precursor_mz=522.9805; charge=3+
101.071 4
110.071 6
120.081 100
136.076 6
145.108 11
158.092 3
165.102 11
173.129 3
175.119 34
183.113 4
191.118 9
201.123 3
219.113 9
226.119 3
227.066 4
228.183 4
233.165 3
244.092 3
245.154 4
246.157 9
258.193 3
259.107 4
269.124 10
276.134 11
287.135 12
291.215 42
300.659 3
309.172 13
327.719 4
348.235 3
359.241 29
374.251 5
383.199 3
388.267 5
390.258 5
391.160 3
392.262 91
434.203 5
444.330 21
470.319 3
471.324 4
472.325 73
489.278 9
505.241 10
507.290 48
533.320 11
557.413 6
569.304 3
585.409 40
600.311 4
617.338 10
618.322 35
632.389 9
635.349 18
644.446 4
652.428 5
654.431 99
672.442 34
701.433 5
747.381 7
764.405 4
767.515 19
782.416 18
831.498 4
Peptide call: (+144.10)-TLLLSIFQDTK(+144.10) 99%
Modifications: an iTRAQ 4-plex tag on the N-terminus and an iTRAQ 4-plex tag on K11 | Monoisotopic mass: 1565.9272 Da | Matched intensity: 78% | Backbone bonds with an ion: 10 of 10 | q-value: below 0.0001 | Protein: ERO1-like protein beta (Ero1b, Q8R2E9) | Location: 341-351 | Species: Mus musculus | Measured neutral mass: 1565.920 Da
Labelled peaks:
101.071 4 imm Q
110.071 6 unknown
120.081 100 imm F
136.076 6 unknown
145.108 11 cleaved tag
158.092 3 unknown
165.102 11 unknown
173.129 3 int LS-CO
175.119 34 unknown
183.113 4 int LS-H2O
191.118 9 unknown
201.123 3 int LS
219.113 9 unknown
226.119 3 unknown
227.066 4 unknown
228.183 4 unknown
233.165 3 unknown
244.092 3 int QD
245.154 4 unknown
246.157 9 b1
258.193 3 unknown
259.107 4 unknown
269.124 10 unknown
276.134 11 int FQ
287.135 12 unknown
291.215 42 y1
300.659 3 unknown
309.172 13 y4-H2O++
327.719 4 unknown
348.235 3 unknown
359.241 29 b2
374.251 5 y2-H2O
383.199 3 y5-NH3++
388.267 5 unknown
390.258 5 unknown
391.160 3 int FQD
392.262 91 y2
434.203 5 unknown
444.330 21 a3
470.319 3 unknown
471.324 4 unknown
472.325 73 b3
489.278 9 y3-H2O
505.241 10 unknown
507.290 48 y3
533.320 11 unknown
557.413 6 a4
569.304 3 unknown
585.409 40 b4
600.311 4 unknown
617.338 10 y4-H2O
618.322 35 y4-NH3
632.389 9 unknown
635.349 18 y4
644.446 4 a5
652.428 5 unknown
654.431 99 b5-H2O
672.442 34 b5
701.433 5 unknown
747.381 7 unknown
764.405 4 y5-H2O
767.515 19 b6-H2O
782.416 18 y5
831.498 4 unknown

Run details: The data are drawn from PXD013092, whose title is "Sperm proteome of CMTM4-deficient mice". The sample was prepared from Mus musculus. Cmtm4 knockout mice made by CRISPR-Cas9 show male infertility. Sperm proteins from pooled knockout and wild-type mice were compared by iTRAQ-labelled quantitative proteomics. Sample details: material: sperm; itraq mix: Cmtm4 knockout and wild type. The digesting enzyme was trypsin. The spectra were recorded on Q Exactive.